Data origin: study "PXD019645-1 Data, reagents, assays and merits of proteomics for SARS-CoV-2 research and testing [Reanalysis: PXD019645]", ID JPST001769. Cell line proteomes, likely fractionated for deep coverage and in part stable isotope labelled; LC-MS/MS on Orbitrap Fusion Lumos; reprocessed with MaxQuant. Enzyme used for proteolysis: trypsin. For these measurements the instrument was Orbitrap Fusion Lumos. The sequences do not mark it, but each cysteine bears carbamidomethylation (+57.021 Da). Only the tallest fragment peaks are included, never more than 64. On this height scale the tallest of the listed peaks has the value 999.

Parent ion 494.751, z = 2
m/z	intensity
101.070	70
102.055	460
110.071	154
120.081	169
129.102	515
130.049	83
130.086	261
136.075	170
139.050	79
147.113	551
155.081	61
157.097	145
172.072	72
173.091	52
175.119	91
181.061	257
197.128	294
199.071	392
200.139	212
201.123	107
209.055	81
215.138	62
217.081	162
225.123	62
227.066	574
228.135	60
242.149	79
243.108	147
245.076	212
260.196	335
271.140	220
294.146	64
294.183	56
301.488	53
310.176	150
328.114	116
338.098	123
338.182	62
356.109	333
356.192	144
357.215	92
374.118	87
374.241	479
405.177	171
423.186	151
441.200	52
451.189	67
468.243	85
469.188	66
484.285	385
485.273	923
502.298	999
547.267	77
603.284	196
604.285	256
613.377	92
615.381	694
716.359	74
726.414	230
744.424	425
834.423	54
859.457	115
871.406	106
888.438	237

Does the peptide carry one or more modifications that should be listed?
No modification to report.

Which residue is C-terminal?
K = lysine.

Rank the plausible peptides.
1) EDEIQNLK (99%)

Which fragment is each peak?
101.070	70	Q immonium
102.055	460	a(1)
110.071	154	?
120.081	169	?
129.102	515	y(1)-H2O
130.049	83	?
130.086	261	y(1)-NH3
136.075	170	?
139.050	79	?
147.113	551	y(1)
155.081	61	?
157.097	145	?
172.072	72	?
173.091	52	?
175.119	91	?
181.061	257	?
197.128	294	?
199.071	392	?
200.139	212	int. NL-CO
201.123	107	?
209.055	81	?
215.138	62	?
217.081	162	a(2)
225.123	62	?
227.066	574	b(2)-H2O
228.135	60	int. NL
242.149	79	int. IQ
243.108	147	int. QN
245.076	212	b(2)
260.196	335	y(2)
271.140	220	?
294.146	64	?
294.183	56	?
301.488	53	?
310.176	150	?
328.114	116	?
338.098	123	?
338.182	62	?
356.109	333	b(3)-H2O
356.192	144	int. IQN
357.215	92	y(3)-NH3
374.118	87	b(3)
374.241	479	y(3)
405.177	171	?
423.186	151	?
441.200	52	?
451.189	67	?
468.243	85	?
469.188	66	b(4)-H2O
484.285	385	y(4)-H2O
485.273	923	y(4)-NH3
502.298	999	y(4)
547.267	77	?
603.284	196	?
604.285	256	?
613.377	92	?
615.381	694	y(5)
716.359	74	?
726.414	230	y(6)-H2O
744.424	425	y(6)
834.423	54	?
859.457	115	y(7)
871.406	106	?
888.438	237	?

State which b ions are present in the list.
b2 and b3.

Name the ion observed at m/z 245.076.
The peak at m/z 245.076 is the ion b(2), which here means the first 2 residues (ED), charge 1+.

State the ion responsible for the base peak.
m/z 502.298, ion y(4), the last 4 residues (QNLK), charge 1+.